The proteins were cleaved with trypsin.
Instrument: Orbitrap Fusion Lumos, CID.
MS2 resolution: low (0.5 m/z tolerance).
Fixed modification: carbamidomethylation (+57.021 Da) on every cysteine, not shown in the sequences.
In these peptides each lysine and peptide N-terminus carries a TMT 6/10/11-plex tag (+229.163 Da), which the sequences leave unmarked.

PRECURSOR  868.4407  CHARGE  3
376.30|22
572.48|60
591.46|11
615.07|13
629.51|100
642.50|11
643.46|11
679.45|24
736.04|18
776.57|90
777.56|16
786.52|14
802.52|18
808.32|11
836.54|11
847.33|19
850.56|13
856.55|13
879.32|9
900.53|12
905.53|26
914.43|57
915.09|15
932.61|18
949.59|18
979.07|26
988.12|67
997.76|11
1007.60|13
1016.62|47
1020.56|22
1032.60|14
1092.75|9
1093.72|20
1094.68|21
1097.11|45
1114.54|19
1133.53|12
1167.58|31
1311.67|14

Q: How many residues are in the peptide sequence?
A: Residue count: 21.

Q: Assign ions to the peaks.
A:
| m/z | ion |
|---|---|
| 376.30 | y1 |
| 572.48 | y3 |
| 629.51 | y4 |
| 776.57 | y5 |
| 932.61 | y7 |
| 802.52 | b5 |
| 949.59 | b6 |
| 1020.56 | b7 |
| 1167.58 | b8 |
| 1311.67 | b10 |
| 836.54 | b14 2+ |
| 914.43 | b16 2+ |
| 988.12 | b17 2+ |
| 1016.62 | b18 2+ |
| 1114.54 | b20 2+ |
| 905.53 | b16-H2O 2+ |
| 979.07 | b17-H2O 2+ |
| 1007.60 | b18-H2O 2+ |
| 777.56 | y5 13C |

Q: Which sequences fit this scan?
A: {"TNLDEFAM(ox)GSGSTDGVFGPVK": "secure, 99%"}